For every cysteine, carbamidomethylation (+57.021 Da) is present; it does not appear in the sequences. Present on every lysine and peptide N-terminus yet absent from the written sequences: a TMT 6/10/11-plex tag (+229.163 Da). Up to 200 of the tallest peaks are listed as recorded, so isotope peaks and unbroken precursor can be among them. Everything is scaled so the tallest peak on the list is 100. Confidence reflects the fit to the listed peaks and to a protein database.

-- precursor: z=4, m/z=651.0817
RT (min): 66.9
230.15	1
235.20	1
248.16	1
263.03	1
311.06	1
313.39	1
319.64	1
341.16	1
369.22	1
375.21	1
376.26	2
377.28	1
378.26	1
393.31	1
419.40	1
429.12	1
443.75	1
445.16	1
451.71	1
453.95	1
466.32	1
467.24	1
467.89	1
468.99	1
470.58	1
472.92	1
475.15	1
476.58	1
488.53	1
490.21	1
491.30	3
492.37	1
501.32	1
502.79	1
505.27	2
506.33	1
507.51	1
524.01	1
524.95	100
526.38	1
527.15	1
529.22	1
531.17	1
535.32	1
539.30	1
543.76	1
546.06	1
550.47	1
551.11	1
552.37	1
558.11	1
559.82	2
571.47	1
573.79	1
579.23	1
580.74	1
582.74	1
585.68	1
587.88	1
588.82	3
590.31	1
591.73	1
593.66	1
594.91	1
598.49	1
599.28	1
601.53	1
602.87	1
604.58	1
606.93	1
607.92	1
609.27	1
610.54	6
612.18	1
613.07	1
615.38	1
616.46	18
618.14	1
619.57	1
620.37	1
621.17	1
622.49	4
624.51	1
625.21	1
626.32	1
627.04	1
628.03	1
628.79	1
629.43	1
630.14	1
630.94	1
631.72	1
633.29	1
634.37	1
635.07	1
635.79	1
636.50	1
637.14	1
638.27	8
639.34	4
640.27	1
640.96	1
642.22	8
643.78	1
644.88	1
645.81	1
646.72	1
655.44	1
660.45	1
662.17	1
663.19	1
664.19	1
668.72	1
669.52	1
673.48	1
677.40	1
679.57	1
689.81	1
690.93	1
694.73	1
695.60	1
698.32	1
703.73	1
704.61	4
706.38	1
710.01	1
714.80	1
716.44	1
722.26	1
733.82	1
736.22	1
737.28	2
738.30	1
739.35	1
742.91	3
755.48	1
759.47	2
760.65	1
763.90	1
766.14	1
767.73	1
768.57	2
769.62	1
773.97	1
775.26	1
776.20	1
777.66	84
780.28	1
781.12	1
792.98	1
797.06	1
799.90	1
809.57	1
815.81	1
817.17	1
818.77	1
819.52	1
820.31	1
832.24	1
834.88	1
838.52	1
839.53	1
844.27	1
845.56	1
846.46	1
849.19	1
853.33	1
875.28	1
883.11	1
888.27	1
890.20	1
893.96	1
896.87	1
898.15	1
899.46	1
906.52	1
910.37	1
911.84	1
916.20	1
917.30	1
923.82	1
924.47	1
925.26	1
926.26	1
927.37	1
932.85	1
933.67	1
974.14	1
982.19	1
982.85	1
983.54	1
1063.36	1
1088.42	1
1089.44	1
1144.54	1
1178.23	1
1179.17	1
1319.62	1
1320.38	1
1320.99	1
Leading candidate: CAKDDPHACYSTVFDK
Assignment confidence: 0.99
PTMs: only the fixed ones
Calculated monoisotopic mass: 2600.2972 Da
Precursor mass error: +0.2 ppm
Cleavages seen: 7 of 15
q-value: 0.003
Protein: Albumin (ALB, P02769)
Protein positions: 384-399
Neutral mass: 2600.298 Da
Termini: one end was not made by the enzyme
Residues the ladder does not order: C1-D5, P6-H7, A8-S11
Fragment annotation: [(376.26, "y1"), (377.28, "y1 isotope"), (491.30, "y2"), (492.37, "y2 isotope"), (524.95, "b5 2+"), (588.82, "b11 3+"), (616.46, "y8-NH3 2+ or b12-H2O 3+"), (622.49, "b12 3+"), (638.27, "y3"), (639.34, "y3 isotope"), (642.22, "b7 2+"), (704.61, "b14 3+"), (742.91, "b15 3+"), (768.57, "y11-H2O 2+"), (777.66, "y11 2+")]

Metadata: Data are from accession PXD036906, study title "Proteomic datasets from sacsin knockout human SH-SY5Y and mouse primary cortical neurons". Source species: Mus musculus. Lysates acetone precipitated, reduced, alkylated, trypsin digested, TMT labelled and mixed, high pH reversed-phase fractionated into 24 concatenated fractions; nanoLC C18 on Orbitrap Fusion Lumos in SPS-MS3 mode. Protein digestion was performed with trypsin. Fragmentation: CID. The fragment scans are low resolution (about ±0.5 m/z).